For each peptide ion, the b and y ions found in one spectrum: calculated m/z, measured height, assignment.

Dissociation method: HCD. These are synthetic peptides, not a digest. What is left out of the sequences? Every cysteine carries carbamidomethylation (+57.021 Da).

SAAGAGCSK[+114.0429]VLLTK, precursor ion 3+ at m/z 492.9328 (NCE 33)
147.113 29 y1
159.076 100 b2
230.114 10 b3
248.160 69 y2
287.135 3 b4
358.172 2 b5
361.245 45 y3
408.271 1 y6++
451.787 5 y7++
474.329 41 y4
531.802 21 y8++
560.313 32 y9++
573.397 29 y5
595.832 26 y10++
624.342 29 y11++
659.861 33 y12++
695.380 2 y13++
815.535 12 y6
902.567 31 y7
1062.598 9 y8
1119.619 15 y9
1190.656 1 y10
1247.678 1 y11

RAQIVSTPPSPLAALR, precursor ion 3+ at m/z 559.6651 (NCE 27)
175.119 1 y1
284.682 6 b5++
320.711 9 y6++
328.198 2 b6++
356.204 2 b3
412.753 5 y8++
430.277 3 y4
461.279 100 y9++
469.288 11 b4
511.803 1 y10++
543.361 2 y5
568.357 7 b5
640.414 14 y6
655.389 5 b6
727.446 6 y7
756.436 44 b7
824.499 27 y8
921.552 14 y9
1037.574 2 b10
1109.631 1 y11

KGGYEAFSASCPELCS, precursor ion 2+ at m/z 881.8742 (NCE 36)
106.050 3 y1
186.124 2 b2
266.081 100 y2
379.165 16 y3
406.208 5 b4
499.733 7 b10++
535.251 16 b5
579.748 3 b11++
605.260 44 y5
606.288 25 b6
692.796 2 b13++
753.357 29 b7
765.291 5 y6
840.389 15 b8
911.426 22 b9
998.458 18 b10
1158.488 39 b11
1384.584 8 b13
1497.668 3 b14

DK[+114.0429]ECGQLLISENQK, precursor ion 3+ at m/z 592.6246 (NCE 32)
147.113 4 y1
275.171 7 y2
324.126 2 b4++
352.637 3 b5++
358.172 7 b2
359.690 3 y6++
389.214 16 y3
416.666 8 b6++
473.208 4 b7++
487.215 10 b3
518.257 14 y4
605.289 100 y5
647.245 7 b4
704.267 6 b5
718.373 90 y6
831.457 36 y7
832.325 37 b6
944.541 12 y8
945.409 37 b7
1058.494 11 b8

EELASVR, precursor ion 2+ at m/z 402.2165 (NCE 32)
175.119 23 y1
259.092 11 b2
273.174 2 y5++
274.187 10 y2
361.219 64 y3
432.257 100 y4
545.341 62 y5
674.383 5 y6

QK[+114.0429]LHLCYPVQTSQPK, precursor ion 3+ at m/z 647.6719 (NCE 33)
147.113 8 y1
244.166 61 y2
311.177 2 b4++
367.719 11 b5++
371.204 3 b2
372.224 5 y3
394.219 4 y7++
442.745 34 y8++
447.734 8 b6++
459.256 16 y4
484.288 2 b3
524.277 10 y9++
529.266 5 b7++
560.304 41 y5
577.792 3 b8++
621.347 7 b4
627.327 3 b9++
688.362 80 y6
729.364 5 y12++
734.431 9 b5
785.906 2 y13++
787.431 41 y7
884.484 100 y8
894.461 8 b6
906.975 2 y14++
1047.547 14 y9
1057.525 11 b7
1207.578 8 y10
1253.646 3 b9
1320.662 3 y11

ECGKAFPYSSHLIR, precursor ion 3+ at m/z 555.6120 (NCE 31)
175.119 18 y1
269.677 26 y4++
288.203 13 y2
290.081 9 b2
313.193 16 y5++
356.709 14 y6++
395.681 4 b7++
401.287 36 y3
438.240 6 y7++
475.197 2 b4
486.767 77 y8++
538.346 32 y4
546.234 5 b5
560.301 24 y9++
564.245 2 b10++
595.819 9 y10++
625.378 41 y5
632.774 2 b11++
659.867 7 y11++
688.378 29 y12++
689.316 2 b12++
693.302 15 b6
712.410 100 y6
768.393 7 y13++
790.355 2 b7
875.473 38 y7
953.419 2 b8
972.526 57 y8
1119.595 8 y9
1190.632 7 y10

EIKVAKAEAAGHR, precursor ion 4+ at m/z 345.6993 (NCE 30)
156.593 33 y2++
175.119 54 y1
185.103 22 y3++
220.622 21 y4++
237.789 1 y7+++
256.140 21 y5++
280.488 3 y8+++
304.167 7 y9+++
312.178 27 y2
314.187 1 b9+++
320.662 7 y6++
337.189 7 y10+++
356.180 14 y7++
369.199 100 y3
379.888 4 y11+++
402.559 2 b12+++
420.228 18 y8++
440.236 64 y4
455.746 16 y9++
470.297 3 b4
505.281 7 y10++
506.295 2 b10++
511.274 65 y5
569.328 2 y11++
640.316 18 y6
711.353 21 y7
839.448 1 y8

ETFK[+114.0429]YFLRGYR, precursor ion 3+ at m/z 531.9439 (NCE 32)
175.119 5 y1
231.098 2 b2
276.156 4 y4++
332.698 4 y5++
395.204 5 y3
406.232 26 y6++
487.764 100 y7++
600.314 3 b8++
608.833 42 y8++
682.367 57 y9++
732.891 14 y10++